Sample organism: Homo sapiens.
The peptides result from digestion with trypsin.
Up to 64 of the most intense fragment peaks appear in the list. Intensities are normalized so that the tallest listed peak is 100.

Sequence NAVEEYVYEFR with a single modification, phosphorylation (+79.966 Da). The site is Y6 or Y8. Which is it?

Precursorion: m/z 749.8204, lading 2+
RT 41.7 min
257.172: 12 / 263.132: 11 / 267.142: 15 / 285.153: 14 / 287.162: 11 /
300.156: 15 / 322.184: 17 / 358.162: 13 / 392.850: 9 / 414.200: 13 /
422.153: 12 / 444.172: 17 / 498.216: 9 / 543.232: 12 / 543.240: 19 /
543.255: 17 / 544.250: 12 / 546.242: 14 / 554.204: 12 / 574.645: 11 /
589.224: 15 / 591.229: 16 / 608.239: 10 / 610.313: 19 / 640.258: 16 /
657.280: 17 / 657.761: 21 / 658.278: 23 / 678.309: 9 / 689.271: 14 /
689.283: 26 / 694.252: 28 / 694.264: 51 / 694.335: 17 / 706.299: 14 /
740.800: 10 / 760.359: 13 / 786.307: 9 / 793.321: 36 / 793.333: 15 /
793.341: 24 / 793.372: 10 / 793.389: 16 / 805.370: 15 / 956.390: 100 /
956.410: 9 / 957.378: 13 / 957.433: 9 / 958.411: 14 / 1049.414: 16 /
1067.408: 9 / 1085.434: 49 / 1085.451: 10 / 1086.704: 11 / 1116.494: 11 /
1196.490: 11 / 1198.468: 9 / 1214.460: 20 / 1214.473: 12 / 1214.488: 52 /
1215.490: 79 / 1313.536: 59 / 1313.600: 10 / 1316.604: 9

The residue carrying it is Y8: NAVEEYVY[Phospho]EFR. It is Y8, and not Y6, that fits y4 at 694.264, y5 at 793.333 and b7 at 805.370.

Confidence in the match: 99%
Labelled peaks: y2 +FR (322.184) | y4 +Y[Phospho]E (694.264) | y5 +V (793.333) | y6 +Y (956.390) | y7 +E (1085.434) | y8 +E (1214.473) | y9 +V (1313.536) | y9^2+ (657.280) | b3 +NAV (285.153) | b4 +E (414.200) | b5 +E (543.240) | b6 +Y (706.299) | b7 +V (805.370) | y7-H2O (1067.408) | y8-H2O (1196.490) | b3-H2O (267.142) | b6-NH3 (689.283) | a6 (678.309) | p-H2O^2+ (740.800) | internal-AVE (300.156) | internal-VEE (358.162) | internal-EEY (422.153)